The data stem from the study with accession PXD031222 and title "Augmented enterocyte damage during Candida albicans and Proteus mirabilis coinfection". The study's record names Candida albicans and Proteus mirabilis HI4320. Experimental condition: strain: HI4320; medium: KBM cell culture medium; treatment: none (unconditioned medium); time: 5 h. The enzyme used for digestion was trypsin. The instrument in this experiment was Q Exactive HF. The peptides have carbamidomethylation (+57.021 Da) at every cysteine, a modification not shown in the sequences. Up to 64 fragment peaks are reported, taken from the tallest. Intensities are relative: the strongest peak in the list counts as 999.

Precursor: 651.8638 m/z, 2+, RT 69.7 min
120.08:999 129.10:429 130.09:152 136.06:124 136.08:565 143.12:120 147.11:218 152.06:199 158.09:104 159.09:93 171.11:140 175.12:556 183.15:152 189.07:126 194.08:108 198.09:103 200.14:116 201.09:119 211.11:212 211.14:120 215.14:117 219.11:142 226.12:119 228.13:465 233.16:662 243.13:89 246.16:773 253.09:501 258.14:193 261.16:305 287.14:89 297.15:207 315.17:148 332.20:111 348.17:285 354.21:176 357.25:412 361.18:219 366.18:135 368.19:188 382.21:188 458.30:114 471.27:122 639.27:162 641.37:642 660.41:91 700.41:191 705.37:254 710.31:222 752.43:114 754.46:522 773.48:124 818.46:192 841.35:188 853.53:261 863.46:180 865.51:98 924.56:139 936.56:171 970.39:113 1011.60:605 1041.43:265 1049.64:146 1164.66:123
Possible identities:
1. VQSAVLGLVNM[Oxidation]R: 90%
Molecular formula: C55H99N17O17S
Theoretical neutral mass: 1301.7126 Da
Precursor error: +0.4 ppm
Cleavages seen: 5 of 11
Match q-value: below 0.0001
Protein: DNA topoisomerase (traE, B1VJ64)
Species: Proteus mirabilis
Assignments: y1-NH3 at 158.09, y1 at 175.12, a2 at 200.14, b2-NH3 at 211.11, b2 at 228.13, b3-H2O at 297.15, b3 at 315.17, b4-H2O at 368.19, y4-CH4SO at 471.27, y6-CH4SO at 641.37, y6 at 705.37, y7-CH4SO at 754.46, y7 at 818.46, y8-CH4SO at 853.53, y9-CH4SO at 924.56, y10-CH4SO at 1011.60
Further peaks fit a co-eluting peptide: HDLYLTSVVVR/2 at m/z 651.36, with b2 at 253.09, b3 at 366.18, y6 at 660.41, y8 at 936.56, y9 at 1049.64